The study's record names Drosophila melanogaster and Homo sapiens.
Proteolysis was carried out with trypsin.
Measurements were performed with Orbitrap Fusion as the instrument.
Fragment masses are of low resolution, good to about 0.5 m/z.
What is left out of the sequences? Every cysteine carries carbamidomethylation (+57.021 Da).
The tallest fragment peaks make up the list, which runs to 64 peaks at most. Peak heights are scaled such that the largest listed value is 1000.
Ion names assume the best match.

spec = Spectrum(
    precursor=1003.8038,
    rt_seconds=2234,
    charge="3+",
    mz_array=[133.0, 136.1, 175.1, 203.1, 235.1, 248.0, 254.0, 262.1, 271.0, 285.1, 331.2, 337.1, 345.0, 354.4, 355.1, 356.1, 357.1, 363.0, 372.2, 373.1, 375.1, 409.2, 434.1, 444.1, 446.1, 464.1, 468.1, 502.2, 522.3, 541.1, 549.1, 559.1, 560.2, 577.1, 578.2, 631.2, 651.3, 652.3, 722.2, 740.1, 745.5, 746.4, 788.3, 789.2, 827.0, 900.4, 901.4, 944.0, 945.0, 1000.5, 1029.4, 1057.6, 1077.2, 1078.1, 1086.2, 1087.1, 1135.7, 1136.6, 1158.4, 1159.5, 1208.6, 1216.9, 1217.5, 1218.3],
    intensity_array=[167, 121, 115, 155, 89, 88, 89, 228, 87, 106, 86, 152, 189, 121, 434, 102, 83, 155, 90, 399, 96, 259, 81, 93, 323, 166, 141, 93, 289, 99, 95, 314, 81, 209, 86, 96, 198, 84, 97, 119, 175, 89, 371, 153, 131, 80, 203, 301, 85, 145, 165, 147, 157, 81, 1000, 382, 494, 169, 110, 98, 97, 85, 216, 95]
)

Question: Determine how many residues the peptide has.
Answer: 25 residues long.

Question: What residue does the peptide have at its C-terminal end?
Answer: Arginine, i.e. R.

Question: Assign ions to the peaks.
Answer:
m/z 175.1: y1
m/z 262.1: y2
m/z 409.2: y3
m/z 522.3: y4
m/z 651.3: y5
m/z 788.3: y6
m/z 901.4: y7
m/z 1029.4: y8
m/z 1158.4: y9
m/z 745.5: y12++
m/z 827.0: y13++
m/z 900.4: y14++
m/z 944.0: y15++
m/z 1000.5: y16++
m/z 1057.6: y17++
m/z 1086.2: y18++
m/z 1135.7: y19++
m/z 1217.5: y20++
m/z 203.1: b2
m/z 363.0: b3
m/z 464.1: b4
m/z 577.1: b5
m/z 740.1: b6
m/z 345.0: b3-H2O
m/z 446.1: b4-H2O
m/z 559.1: b5-H2O
m/z 136.1: imm Y
m/z 560.2: b5-H2O 13C
m/z 578.2: b5 13C
m/z 652.3: y5 13C
m/z 789.2: y6 13C
m/z 1159.5: y9 13C

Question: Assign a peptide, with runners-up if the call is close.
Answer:
1) DSCTLYVGNLSFYTTEEQIHELFSR 0.99

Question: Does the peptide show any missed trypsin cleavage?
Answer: No.

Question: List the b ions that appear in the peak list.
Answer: b2, b3, b4, b5 and b6.

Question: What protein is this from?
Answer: Nuclear cap-binding protein subunit 2 (Cbp20, Q9V3L6, Drosophila melanogaster), residues 28 to 52.

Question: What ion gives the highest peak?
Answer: m/z: 1086.2 | Ion: y18++ | Description: the last 18 residues (GNLSFYTTEEQIHELFSR), charge 2+